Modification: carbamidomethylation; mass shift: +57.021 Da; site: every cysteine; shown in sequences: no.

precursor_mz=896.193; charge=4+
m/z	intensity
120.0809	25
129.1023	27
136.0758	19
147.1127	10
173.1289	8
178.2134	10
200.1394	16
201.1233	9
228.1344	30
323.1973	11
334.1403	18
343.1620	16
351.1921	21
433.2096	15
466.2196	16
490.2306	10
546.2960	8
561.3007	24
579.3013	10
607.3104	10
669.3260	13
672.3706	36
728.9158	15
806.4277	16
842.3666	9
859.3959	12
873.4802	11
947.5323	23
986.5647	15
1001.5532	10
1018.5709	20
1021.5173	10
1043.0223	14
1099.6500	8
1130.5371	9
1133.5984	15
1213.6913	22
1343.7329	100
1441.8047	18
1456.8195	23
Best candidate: no peptide assigned

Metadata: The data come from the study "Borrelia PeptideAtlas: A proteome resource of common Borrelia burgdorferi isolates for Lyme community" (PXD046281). Source organism: Borreliella burgdorferi. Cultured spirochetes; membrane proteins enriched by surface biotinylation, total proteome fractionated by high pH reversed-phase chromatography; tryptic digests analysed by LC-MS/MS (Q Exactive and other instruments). Sample details: run type: fraction series; strain: B31-5A4; extract: total proteome, high pH reversed-phase fractionation; fraction: fraction 9.